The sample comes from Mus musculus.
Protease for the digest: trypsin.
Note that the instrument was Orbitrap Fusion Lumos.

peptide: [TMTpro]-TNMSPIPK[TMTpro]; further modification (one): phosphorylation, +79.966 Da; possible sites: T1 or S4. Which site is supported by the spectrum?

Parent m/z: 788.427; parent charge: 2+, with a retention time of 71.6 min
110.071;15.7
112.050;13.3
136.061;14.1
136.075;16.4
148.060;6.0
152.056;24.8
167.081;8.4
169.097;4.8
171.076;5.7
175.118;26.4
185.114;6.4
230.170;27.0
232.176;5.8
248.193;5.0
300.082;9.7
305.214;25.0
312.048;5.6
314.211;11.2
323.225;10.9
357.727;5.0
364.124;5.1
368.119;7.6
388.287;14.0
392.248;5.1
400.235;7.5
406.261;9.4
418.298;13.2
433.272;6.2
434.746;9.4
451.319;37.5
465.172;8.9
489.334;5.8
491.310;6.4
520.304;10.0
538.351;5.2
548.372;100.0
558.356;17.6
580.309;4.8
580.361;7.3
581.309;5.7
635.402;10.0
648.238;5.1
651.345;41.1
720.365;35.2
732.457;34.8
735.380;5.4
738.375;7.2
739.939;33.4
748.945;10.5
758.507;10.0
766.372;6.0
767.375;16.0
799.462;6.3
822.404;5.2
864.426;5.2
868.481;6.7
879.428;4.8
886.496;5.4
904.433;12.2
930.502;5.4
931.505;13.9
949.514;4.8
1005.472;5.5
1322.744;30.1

With the modification at S4, the peptide reads [TMTpro]-TNMS[Phospho]PIPK[TMTpro]. For b1 at 406.261, b2 at 520.304 and b3 at 651.345, S4 gives a match and placement on T1 gives none.

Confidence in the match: high, 99%
Fragment ions: y2 (548.372), b3 (651.345), y1 (451.319), b4-H3PO4 (720.365), intact tag (305.214), b2 (520.304), y4 (758.507), b1 (406.261), b6-H3PO4 (930.502)